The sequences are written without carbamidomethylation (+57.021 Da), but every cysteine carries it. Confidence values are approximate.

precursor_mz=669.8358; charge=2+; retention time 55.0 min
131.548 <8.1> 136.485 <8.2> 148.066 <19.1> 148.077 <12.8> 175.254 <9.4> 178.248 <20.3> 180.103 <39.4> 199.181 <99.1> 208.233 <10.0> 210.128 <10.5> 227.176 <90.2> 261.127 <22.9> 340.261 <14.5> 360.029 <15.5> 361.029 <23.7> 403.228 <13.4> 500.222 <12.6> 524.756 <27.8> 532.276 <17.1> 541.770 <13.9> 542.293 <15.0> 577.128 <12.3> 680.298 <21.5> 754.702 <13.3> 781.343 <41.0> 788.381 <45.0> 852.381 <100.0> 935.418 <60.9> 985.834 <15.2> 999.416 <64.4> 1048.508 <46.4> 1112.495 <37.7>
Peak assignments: y7 at 852.381, a2 at 199.181, b2 at 227.176, y8 at 999.416, y8-CH4SO at 935.418, y9-CH4SO at 1048.508, y7-CH4SO at 788.381, y6 at 781.343, y9 at 1112.495, IM(ox) internal at 261.127, y5 at 680.298, b3 at 340.261
Leading candidate: IIIM(ox)ATEM(ox)QEK
Reliability: very high, 99%
Chemical formula: C56H99N13O20S2
Calculated monoisotopic mass: 1337.6571 Da
Error: -0.0 ppm
Matched intensity: 67%
Taxon: Caenorhabditis elegans

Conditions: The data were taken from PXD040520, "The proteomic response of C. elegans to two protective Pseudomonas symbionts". Organism(s): Caenorhabditis elegans. Conditions of this sample: material: whole body; genotype: wild type; treatment: Escherichia coli OP50 (control); time: 12 h post L4 (young adult); medium: peptone-free medium plates. The digesting enzyme was trypsin. Instrument used: Orbitrap Fusion Lumos. Fragmentation used: HCD.